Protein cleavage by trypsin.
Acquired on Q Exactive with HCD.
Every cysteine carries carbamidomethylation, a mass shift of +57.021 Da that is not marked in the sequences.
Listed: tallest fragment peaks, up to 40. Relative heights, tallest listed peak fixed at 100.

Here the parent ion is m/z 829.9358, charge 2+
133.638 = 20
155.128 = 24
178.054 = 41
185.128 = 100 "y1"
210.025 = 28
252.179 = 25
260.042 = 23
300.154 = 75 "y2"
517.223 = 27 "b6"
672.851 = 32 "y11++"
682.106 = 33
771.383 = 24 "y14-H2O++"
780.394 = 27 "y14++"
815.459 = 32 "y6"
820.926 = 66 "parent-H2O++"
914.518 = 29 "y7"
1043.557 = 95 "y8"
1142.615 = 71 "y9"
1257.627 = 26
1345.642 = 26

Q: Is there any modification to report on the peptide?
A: Yep: a heavy SILAC label on K12, a heavy SILAC label on K13 and a heavy SILAC label on R15.

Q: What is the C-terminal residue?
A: Arginine, i.e. R.

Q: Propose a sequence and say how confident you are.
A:
1. VGGTSDVEVNEK[Label:13C(6)15N(2)]K[Label:13C(6)15N(2)]DR[Label:13C(6)15N(4)]: 99%

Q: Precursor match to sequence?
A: A theoretical m/z of 829.9313 puts the error at +5.4 ppm.

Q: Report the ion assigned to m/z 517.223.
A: The ion b6 gives the peak at m/z 517.223; it corresponds to the first 6 residues (VGGTSD), charge 1+.

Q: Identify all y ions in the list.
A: y1, y2, y6, y7, y8, y9, y11 and y14.